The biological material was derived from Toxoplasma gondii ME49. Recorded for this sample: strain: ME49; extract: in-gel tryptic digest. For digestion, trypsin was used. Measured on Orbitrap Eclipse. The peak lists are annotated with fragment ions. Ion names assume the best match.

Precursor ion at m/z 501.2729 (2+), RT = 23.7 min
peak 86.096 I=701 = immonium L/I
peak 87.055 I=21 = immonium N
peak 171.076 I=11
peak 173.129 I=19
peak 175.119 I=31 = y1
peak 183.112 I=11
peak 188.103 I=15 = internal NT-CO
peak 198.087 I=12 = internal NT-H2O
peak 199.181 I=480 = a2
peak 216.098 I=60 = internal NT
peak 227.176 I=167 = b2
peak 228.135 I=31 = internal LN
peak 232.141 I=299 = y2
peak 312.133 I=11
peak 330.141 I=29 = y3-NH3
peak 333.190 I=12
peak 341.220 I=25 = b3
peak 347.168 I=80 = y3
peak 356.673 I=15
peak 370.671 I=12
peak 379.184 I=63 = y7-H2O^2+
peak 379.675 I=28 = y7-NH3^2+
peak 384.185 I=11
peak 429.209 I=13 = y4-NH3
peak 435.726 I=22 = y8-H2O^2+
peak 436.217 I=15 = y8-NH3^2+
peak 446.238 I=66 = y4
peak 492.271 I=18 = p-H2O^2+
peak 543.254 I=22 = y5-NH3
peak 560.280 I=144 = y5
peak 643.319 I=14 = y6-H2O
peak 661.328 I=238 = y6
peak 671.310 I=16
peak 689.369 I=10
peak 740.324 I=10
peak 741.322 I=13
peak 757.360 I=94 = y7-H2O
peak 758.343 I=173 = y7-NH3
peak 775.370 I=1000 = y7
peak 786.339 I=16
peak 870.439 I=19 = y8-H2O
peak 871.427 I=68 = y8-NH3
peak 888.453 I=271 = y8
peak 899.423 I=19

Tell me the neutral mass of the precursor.
Mass (neutral) 1000.531 Da, computed as (m/z − 1.00728) × 2.

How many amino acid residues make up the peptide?
A total of 9 residues.

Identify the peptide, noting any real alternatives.
ILNTNVDGR [99%]

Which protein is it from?
Ribosomal protein RPS18 (RPS18, A0A125YQU0), residues 17 to 25.

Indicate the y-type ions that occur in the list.
y1, y2, y3, y4, y5, y6, y7 and y8.

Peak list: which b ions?
b2 and b3.

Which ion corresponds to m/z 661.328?
The signal at m/z 661.328 corresponds to y6, namely the last 6 residues (TNVDGR), charge 1+.